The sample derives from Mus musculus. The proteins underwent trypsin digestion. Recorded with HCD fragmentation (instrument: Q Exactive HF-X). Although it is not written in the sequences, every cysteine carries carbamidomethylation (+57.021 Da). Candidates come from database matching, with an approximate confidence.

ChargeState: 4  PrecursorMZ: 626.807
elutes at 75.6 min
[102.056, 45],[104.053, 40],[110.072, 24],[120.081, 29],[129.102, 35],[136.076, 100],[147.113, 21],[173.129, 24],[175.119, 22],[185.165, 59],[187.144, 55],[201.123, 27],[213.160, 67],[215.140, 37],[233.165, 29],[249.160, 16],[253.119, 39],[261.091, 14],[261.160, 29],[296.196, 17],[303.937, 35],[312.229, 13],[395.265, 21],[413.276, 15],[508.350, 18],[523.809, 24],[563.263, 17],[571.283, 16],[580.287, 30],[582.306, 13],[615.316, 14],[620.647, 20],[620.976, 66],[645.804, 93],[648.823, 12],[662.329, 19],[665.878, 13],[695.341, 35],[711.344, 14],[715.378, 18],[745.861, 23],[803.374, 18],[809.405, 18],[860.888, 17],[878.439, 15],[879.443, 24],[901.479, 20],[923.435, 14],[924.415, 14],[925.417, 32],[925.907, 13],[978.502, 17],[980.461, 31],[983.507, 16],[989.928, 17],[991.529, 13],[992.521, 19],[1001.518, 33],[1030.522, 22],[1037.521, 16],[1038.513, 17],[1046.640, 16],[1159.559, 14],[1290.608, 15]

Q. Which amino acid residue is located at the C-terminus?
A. The residue is lysine (K).

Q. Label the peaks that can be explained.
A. 147.113 is y1 +K, 715.378 is y6, 901.479 is y8 +SV, 1030.522 is y9 +E, 1159.559 is y10 +E, 580.287 is y10++, 1290.608 is y11 +M, 645.804 is y11++, 695.341 is y12++ +V, 745.861 is y13++ +T, 803.374 is y14++ +D, 860.888 is y15++ +D, 925.417 is y16++ +E, 989.928 is y17++ +E, 213.160 is b2 +VL, 312.229 is b3 +V, 413.276 is b4 +T, 129.102 is y1-H2O, 571.283 is y10-H2O++, 395.265 is b4-H2O, 508.350 is b5-H2O, 185.165 is a2, 102.056 is Imm-E, 104.053 is Imm-M, 110.072 is Imm-H

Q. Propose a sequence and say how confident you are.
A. VLVTIEEDDTVMEESVESHSKK, 0.99

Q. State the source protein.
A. N-acetylneuraminate-9-phosphate synthase (Nans, Q99J77), residues 335 to 356.